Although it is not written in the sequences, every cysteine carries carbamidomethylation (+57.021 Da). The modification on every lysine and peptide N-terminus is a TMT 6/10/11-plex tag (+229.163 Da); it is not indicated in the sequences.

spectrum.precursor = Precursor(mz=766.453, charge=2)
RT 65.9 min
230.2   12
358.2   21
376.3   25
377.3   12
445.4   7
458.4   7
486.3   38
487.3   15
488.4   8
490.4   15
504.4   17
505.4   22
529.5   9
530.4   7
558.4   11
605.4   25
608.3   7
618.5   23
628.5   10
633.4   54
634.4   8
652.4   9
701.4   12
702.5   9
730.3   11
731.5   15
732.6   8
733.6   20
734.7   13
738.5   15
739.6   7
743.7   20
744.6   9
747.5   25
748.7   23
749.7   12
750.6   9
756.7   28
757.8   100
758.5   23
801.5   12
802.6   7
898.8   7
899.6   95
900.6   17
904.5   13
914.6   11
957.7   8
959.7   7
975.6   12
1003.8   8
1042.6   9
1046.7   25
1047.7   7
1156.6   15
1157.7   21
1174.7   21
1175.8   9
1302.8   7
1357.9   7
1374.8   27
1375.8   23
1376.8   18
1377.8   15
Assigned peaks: y1 +K 376.3, y2 +N 490.4, y3 +Q 618.5, y4 +L 731.5, y6 +PA 899.6, y7 +F 1046.7, y8 +Q 1174.7, b1 +Q 358.2, b2 +Q 486.3, b3 +F 633.4, b4 +P 730.3, b5 +A 801.5, b6 +L 914.6, b7 +Q 1042.6, b8 +N 1156.6, y8-NH3 1157.7, a2 458.4, a3 605.4, parent-H2O++ 757.8, b2 M+1 487.3, b3 M+1 634.4, y4 M+1 732.6, y6 M+1 900.6, y7 M+1 1047.7, y8 M+1 1175.8
Rank 1: QQFPALQNK
Assignment confidence: 99%
Lower-ranked matches: none found
Modified residues: only the fixed ones | Chemical formula: C64[13C]8H116N16[15N]2O18 | Theoretical neutral mass: 1530.8924 Da | Share of listed intensity explained: 54% | Bonds covered: 8 of 8 | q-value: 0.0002 | Species: Synechococcus elongatus | Measured neutral mass: 1530.891 Da | Order taken from the database: none

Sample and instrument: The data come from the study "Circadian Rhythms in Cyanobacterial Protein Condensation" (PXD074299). Sample source (organism): Synechococcus elongatus PCC 7942 = FACHB-805. Experimental condition: strain: PCC 7942; time: dusk; extract: insoluble pellet fraction. Digestion protease: trypsin. The mass spectrometer used was Orbitrap Fusion Lumos, with CID as the fragmentation method. Fragment masses are of low resolution, good to about 0.5 m/z.